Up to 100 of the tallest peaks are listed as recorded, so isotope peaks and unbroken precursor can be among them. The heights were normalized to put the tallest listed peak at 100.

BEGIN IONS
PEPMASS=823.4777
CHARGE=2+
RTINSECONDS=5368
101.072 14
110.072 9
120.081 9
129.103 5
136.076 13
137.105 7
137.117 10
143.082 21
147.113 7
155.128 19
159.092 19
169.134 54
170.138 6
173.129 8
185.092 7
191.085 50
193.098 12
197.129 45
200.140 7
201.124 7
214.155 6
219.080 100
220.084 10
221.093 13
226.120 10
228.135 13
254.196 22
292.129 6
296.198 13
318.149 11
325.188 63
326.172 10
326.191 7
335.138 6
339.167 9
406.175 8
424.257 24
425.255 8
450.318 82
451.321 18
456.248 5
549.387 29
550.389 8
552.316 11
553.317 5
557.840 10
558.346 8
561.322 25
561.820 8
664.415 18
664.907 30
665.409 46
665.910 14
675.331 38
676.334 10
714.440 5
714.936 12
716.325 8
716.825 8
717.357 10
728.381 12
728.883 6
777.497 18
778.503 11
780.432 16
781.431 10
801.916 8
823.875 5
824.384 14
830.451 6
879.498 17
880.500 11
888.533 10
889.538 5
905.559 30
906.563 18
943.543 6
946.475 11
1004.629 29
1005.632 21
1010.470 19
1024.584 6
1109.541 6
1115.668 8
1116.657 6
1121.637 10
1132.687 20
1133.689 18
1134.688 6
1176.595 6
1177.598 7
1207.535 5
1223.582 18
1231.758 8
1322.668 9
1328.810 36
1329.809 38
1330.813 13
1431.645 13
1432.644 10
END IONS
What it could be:
  SMVPVQVQLDVPVVK[+8.0142], firm, 99%
Modified residues: a heavy SILAC label on K15
Molecular formula: C68[13C]6H128N16[15N]2O21S
Calculated mass: 1644.9364 Da
Precursor error: +2.7 ppm
Bonds covered: 12 of 14
Protein: Regulator of chromosome condensation (RCC1, P18754)
Position in protein: 162-176
Measured neutral mass: 1644.941 Da
Order not shown by the fragments: S1-M2, P12-V13
Assignments: 101.07 Imm-Q | 137.12 y1-H2O+ | 155.13 y1+ | 191.09 a2+ | 219.08 b2+ | 220.08 b2+ isotope | 254.20 y2+ | 296.20 int(VPV) | 318.15 b3+ | 325.19 int(PVQ) | 326.19 int(PVQ) isotope | 424.26 int(VPVQ) | 450.32 y4+ | 451.32 y4+ isotope | 456.25 int(VQLD) | 549.39 y5+ | 550.39 y5+ isotope | 552.32 int(PVQVQ) | 553.32 int(PVQVQ) isotope | 557.84 y10-H2O++ | 558.35 y10-H2O++ isotope | 664.42 y6+ | 664.91 y12++ | 665.41 y12++ isotope | 665.91 y12++ 2nd isotope | 714.44 y13++ | 777.50 y7+ | 778.50 y7+ isotope | 888.53 y8-NH3+ | 889.54 y8-NH3+ isotope | 905.56 y8+ | 906.56 y8+ isotope | 1004.63 y9+ | 1005.63 y9+ isotope | 1115.67 y10-NH3+ | 1132.69 y10+ | 1133.69 y10+ isotope | 1134.69 y10+ 2nd isotope | 1231.76 y11+ | 1328.81 y12+ | 1329.81 y12+ isotope | 1330.81 y12+ 2nd isotope

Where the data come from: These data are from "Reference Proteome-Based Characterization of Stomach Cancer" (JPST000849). The sample comes from Homo sapiens. Recorded for this sample: strain: SNU-16; material: cells; health: stomach cancer; fraction: fraction 6. Proteolytic enzyme: trypsin. Spectra were acquired by HCD fragmentation; the instrument was Q Exactive.